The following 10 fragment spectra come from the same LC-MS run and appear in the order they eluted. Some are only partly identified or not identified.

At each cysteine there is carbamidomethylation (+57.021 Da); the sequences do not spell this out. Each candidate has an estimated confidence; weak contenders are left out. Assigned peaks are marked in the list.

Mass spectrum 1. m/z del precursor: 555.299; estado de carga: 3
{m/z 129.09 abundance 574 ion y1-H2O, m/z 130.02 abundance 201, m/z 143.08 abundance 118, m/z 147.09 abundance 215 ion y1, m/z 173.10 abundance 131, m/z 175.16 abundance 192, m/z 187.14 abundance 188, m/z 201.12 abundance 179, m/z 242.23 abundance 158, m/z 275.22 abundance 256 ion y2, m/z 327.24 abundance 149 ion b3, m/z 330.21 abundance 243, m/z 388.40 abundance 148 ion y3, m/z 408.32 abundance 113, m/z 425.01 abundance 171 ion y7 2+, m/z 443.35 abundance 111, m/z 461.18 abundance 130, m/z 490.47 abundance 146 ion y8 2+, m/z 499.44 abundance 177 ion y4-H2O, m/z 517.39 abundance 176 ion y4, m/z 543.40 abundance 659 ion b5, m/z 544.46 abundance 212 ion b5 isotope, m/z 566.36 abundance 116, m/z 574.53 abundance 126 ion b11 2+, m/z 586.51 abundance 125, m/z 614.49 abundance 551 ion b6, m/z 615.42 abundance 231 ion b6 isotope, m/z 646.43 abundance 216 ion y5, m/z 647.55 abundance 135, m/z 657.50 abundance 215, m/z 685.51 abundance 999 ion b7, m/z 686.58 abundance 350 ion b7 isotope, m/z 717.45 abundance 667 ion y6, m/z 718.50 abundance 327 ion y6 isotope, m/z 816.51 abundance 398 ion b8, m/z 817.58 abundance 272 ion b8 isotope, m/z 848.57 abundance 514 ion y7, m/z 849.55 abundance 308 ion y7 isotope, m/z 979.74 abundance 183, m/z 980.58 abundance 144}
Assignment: K(me)AITDAAMMAEELKK
Confidence in the match: fairly high

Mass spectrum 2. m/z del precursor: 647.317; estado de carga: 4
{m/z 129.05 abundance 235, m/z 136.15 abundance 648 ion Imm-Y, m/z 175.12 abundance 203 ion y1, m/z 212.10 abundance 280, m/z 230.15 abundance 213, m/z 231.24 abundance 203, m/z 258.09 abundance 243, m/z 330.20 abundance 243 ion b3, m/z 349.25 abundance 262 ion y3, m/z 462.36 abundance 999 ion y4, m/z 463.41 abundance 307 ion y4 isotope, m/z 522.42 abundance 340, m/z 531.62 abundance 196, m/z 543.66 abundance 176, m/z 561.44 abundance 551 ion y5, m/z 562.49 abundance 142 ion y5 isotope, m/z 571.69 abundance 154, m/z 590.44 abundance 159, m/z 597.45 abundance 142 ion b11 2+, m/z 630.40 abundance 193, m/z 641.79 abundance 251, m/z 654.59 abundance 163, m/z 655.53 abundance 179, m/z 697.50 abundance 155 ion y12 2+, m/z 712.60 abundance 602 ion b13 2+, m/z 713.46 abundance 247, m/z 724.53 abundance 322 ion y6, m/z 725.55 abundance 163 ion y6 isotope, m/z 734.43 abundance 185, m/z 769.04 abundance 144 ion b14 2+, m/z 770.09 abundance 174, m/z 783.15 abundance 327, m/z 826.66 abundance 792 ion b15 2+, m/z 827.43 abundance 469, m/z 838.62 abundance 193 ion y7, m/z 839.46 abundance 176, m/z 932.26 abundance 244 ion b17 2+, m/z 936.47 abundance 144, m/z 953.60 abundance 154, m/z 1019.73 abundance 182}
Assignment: TDLNHENLK(me)GGDDLDPNYVLSSR
Confidence in the match: very low
Also possible: TD(me)LNHENLKGGDDLDPNYVLSSR (very low); TDLNHENLKGGD(me)DLDPNYVLSSR (very low); TDLNHE(me)NLKGGDDLDPNYVLSSR (very low)
These differ only in where the modification sits.

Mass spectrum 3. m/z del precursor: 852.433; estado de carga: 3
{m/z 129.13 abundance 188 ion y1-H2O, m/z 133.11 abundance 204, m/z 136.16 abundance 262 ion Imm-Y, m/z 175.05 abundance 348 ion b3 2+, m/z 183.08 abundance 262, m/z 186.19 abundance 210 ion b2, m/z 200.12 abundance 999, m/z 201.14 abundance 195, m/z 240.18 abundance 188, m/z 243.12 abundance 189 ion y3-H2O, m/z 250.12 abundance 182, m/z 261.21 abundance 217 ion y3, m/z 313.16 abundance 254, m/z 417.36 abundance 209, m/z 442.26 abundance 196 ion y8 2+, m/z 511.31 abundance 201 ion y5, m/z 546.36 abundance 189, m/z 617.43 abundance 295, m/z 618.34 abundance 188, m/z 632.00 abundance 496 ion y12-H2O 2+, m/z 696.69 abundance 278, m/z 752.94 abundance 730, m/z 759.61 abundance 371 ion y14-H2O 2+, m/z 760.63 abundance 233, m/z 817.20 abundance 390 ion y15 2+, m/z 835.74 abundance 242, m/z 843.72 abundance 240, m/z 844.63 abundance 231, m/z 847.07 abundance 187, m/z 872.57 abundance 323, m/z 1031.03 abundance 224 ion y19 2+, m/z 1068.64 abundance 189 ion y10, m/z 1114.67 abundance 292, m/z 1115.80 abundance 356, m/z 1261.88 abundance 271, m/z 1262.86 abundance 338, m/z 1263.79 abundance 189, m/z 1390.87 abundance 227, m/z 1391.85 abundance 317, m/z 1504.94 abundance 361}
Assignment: QGYFVEAQPK(me)IVLGQEQDSYGGK
Confidence in the match: very low

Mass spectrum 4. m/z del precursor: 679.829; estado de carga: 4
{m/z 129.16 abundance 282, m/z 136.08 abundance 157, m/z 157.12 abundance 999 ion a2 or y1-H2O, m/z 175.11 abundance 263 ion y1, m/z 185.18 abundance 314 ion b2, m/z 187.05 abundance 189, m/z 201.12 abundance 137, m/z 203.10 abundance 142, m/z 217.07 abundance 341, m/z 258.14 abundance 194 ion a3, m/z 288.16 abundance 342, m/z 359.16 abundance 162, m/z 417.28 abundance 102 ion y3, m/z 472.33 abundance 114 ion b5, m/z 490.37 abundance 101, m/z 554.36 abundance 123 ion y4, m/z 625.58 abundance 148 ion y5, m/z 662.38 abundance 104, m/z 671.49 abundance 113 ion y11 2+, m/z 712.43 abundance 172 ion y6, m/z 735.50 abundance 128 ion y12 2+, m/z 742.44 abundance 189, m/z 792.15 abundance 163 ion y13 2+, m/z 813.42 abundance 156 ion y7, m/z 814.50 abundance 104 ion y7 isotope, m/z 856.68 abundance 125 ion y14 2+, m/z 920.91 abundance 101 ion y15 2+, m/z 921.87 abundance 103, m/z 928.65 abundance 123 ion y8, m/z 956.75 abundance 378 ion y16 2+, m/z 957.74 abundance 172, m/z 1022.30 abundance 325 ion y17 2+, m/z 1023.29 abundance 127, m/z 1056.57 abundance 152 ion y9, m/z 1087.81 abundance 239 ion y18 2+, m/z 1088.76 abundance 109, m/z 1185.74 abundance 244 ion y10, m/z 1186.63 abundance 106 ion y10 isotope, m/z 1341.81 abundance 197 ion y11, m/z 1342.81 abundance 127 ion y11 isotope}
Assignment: AITDAAMMAEELKK(fo)EQDTSAHLER
Confidence in the match: medium
Also possible: AITDAAMMAEELK(fo)KEQDTSAHLER (very low)
These differ only in where the modification sits.

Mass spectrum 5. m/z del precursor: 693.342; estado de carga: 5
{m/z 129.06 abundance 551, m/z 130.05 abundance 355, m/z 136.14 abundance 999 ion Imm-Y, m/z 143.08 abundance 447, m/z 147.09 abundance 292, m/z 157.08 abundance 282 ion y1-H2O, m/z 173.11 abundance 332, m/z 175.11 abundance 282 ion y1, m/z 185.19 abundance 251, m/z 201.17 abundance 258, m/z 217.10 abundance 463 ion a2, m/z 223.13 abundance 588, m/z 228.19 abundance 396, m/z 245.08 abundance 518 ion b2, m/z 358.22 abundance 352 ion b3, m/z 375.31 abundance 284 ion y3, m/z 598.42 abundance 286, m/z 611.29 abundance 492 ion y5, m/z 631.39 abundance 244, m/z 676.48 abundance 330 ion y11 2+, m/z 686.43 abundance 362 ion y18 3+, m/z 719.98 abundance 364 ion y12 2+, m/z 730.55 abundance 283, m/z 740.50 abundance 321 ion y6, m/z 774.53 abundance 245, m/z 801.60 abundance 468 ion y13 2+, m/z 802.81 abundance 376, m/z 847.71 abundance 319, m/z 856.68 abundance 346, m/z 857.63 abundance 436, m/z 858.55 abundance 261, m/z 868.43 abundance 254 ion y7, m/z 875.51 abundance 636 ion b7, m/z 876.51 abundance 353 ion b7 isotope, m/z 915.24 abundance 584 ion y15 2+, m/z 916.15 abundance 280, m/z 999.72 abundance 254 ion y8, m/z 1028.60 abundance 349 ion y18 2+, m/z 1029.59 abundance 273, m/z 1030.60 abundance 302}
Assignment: DELVK(me)FEPGQSYAGVVQYSHSQMQEHVSLR
Confidence in the match: medium
Also possible: DELVKFE(me)PGQSYAGVVQYSHSQMQEHVSLR (very low)
These differ only in where the modification sits.

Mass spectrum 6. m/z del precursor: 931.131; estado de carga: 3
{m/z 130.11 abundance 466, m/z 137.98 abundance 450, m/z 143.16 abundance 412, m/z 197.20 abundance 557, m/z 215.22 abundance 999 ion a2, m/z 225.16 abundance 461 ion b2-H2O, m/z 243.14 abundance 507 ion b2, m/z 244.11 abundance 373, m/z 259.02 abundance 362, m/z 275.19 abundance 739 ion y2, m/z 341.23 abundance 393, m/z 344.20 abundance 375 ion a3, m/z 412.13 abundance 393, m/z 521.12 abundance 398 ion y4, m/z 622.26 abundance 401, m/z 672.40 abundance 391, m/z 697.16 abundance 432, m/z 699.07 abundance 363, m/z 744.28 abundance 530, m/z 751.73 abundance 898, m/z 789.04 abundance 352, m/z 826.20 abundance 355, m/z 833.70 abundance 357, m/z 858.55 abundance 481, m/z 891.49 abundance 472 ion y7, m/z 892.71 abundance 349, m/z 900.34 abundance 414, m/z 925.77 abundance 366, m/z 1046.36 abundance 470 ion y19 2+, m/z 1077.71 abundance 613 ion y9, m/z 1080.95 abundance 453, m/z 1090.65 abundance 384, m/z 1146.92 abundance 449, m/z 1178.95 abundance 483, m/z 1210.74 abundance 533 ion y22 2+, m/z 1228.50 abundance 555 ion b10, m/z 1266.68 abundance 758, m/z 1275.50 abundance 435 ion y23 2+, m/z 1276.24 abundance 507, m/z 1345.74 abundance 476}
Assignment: ELEEISERLEEAGGATSVQIEMN(deam)KK
Confidence in the match: medium

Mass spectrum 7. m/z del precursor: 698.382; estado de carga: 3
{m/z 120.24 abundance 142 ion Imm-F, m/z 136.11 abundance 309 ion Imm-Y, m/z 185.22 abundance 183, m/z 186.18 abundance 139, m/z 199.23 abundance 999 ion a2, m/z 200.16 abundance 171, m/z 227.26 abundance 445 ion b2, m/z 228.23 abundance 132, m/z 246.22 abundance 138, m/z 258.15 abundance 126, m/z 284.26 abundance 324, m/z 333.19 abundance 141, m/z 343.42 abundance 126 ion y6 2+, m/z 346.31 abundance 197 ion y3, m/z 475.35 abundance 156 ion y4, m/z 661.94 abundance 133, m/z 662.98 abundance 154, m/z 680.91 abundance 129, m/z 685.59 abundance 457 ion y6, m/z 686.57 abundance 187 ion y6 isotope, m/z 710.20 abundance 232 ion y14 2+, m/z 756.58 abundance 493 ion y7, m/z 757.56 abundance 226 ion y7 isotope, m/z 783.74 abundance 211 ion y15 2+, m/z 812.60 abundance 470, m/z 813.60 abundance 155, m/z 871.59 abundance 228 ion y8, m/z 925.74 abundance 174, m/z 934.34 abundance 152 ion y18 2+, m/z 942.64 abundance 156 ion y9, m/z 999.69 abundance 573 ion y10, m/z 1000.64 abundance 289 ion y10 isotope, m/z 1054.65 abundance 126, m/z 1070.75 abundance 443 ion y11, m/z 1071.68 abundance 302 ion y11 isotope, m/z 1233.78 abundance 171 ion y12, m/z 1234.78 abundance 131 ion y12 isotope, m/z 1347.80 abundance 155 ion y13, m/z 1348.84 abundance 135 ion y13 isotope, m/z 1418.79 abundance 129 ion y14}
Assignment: LLSTLFANYAGADAPIEK(me)GK
Confidence in the match: medium
Also possible: LLSTLFANYAGADAPIEKGK(me) (very low)
These differ only in where the modification sits.

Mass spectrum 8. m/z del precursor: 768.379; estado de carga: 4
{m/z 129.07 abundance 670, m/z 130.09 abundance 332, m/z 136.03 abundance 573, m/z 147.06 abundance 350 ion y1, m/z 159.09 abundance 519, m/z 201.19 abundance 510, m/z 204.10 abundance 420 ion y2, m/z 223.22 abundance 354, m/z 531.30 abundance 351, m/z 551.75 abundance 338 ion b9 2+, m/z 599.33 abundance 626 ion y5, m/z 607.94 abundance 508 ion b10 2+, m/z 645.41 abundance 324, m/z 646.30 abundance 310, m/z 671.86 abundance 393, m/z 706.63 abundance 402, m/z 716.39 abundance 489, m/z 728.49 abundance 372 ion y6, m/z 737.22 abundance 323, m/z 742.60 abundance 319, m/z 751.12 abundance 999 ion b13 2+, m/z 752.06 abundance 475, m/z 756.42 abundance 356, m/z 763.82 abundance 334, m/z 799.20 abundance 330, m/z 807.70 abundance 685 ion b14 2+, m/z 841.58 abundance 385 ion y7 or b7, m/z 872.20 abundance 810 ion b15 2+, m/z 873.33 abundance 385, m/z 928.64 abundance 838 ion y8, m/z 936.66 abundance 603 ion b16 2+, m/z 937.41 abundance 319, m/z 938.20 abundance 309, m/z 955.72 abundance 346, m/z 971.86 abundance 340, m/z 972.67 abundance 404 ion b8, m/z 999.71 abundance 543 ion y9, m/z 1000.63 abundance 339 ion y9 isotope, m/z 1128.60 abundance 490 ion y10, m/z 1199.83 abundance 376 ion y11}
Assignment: KQLEAEK(me)MELQSALEEAEASLEHEEGK
Confidence in the match: low
Also possible: K(me)QLEAEKMELQSALEEAEASLEHEEGK (very low); KQLE(me)AEKMELQSALEEAEASLEHEEGK (very low); KQLEAE(me)KMELQSALEEAEASLEHEEGK (very low)
These differ only in where the modification sits.

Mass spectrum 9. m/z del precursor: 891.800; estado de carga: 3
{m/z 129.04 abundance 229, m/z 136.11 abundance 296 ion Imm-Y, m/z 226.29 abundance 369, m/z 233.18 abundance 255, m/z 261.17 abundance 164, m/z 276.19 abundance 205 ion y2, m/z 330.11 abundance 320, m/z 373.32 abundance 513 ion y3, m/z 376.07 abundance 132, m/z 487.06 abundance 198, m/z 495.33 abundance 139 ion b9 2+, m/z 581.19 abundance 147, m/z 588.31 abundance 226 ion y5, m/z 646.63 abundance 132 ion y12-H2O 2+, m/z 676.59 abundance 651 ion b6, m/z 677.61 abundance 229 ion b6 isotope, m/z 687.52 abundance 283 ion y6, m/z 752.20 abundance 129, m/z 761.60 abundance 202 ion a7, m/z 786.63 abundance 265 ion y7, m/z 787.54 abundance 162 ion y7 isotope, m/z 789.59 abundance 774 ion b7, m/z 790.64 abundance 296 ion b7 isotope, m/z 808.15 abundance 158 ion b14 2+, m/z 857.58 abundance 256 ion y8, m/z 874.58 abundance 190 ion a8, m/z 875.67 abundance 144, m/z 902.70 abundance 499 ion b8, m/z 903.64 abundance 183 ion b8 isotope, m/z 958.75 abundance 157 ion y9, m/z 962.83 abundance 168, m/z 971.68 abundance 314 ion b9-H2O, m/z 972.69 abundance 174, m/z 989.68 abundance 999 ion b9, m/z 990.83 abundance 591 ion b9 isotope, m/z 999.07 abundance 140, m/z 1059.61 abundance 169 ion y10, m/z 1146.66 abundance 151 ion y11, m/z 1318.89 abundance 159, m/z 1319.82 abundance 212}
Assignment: RYTIAALLSPYS(fo)YSTTAVVTNPKE
Confidence in the match: medium
Also possible: RYTIAALLSPYSYS(fo)TTAVVTNPKE (very low)
These differ only in where the modification sits.

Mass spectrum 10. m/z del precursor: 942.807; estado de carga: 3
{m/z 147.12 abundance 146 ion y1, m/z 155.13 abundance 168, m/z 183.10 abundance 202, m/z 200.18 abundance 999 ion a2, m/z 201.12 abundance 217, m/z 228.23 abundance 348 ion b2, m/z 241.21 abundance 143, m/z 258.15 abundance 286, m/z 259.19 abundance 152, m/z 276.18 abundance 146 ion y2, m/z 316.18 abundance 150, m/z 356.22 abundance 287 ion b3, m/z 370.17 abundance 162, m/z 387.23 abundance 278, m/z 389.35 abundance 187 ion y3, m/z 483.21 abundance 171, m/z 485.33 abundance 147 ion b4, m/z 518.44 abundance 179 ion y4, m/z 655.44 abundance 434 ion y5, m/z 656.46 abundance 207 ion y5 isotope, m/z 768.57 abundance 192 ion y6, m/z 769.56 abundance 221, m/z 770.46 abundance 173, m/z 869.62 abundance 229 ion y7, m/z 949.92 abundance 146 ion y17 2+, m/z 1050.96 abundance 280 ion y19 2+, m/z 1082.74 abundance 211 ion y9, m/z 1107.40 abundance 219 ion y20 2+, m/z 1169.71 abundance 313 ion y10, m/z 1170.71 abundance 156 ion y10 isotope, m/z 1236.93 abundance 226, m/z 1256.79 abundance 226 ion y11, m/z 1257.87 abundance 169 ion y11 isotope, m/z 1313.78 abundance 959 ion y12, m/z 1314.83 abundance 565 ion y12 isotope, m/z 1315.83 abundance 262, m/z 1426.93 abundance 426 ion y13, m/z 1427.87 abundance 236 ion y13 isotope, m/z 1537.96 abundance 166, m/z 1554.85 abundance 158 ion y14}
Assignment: NLQEEISDLTEQLGSSGK(fo)TIHELEK
Confidence in the match: medium
Also possible: NLQEEISDLTEQLGSS(fo)GKTIHELEK (very low)
These differ only in where the modification sits.

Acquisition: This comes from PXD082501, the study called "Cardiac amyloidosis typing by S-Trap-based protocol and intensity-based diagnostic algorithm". The biological material was derived from Homo sapiens. Congo-red-stained endomyocardial biopsy sections; amyloid-rich areas laser-capture microdissected; S-Trap trypsin digestion; label-free nanoLC-MS/MS on Orbitrap Fusion. Recorded for this sample: material: endomyocardial biopsy, amyloid-rich microdissected area; clinical group: cardiac amyloidosis; extract: S-Trap tryptic digest. Protease: trypsin. Data were collected with HCD fragmentation on Orbitrap Fusion. Fragments were measured at unit resolution, so match them within 0.5 m/z.